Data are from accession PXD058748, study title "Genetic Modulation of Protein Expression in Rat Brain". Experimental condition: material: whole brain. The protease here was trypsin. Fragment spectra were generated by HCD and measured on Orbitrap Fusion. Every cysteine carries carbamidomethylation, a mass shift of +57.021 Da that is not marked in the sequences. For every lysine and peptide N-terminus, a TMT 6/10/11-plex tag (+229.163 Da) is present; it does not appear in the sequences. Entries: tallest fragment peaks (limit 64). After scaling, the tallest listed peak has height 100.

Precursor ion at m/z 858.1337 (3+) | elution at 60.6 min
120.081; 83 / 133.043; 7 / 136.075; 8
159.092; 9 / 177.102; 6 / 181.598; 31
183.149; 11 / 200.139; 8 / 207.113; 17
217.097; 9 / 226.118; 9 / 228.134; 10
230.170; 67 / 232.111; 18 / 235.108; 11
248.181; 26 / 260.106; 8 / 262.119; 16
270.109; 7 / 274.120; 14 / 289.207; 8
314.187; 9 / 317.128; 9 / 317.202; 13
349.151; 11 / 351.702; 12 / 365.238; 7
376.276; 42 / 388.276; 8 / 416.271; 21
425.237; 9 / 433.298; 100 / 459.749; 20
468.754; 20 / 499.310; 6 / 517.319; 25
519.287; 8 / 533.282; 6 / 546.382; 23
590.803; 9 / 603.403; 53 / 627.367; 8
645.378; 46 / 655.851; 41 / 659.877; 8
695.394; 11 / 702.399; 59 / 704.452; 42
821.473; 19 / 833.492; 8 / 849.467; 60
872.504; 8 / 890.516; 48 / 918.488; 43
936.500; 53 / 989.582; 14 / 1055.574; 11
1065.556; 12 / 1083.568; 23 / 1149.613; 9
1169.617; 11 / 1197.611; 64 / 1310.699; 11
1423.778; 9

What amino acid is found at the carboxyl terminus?
K (lysine).

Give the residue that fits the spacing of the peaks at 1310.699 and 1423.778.
Subtraction gives 113.079, which matches the residue mass of leucine or isoleucine (L/I) (113.084).

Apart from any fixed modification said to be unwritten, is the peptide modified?
No, none.

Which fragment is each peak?
376.28 y1 +K | 433.30 y2 +G | 546.38 y3 +I | 603.40 y4 +G | 704.45 y5 +T | 833.49 y6 +E | 890.52 y7 +G | 989.58 y8 +V | 1149.61 y9 +C | 317.20 b1 +S | 416.27 b2 +V | 517.32 b3 +T | 645.38 b4 +Q | 702.40 b5 +G | 849.47 b6 +F | 936.50 b7 +S | 1083.57 b8 +F | 1197.61 b9 +N | 1310.70 b10 +I | 1423.78 b11 +L | 872.50 y7-H2O | 499.31 b3-H2O | 627.37 b4-H2O | 918.49 b7-H2O | 1065.56 b8-H2O | 289.21 a1 | 388.28 a2 | 821.47 a6 | 1055.57 a8 | 1169.62 a9 | 200.14 int. NI-CO | 207.11 int. FS-CO | 217.10 int. FS-H2O | 228.13 int. NI | 232.11 int. CV-CO | 235.11 int. FS | 260.11 int. CV | 262.12 int. FN | 274.12 int. LC | 317.13 int. CVG | 349.15 int. SFN | 120.08 imm F | 133.04 imm C(cam) | 230.17 whole tag

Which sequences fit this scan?
SVTQGFSFNILCVGETGIGK (99%)

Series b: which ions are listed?
b1, b2, b3, b4, b5, b6, b7, b8, b9, b10 and b11.

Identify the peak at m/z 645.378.
m/z 645.378 is due to b4, that is, the first 4 residues (SVTQ), charge 1+.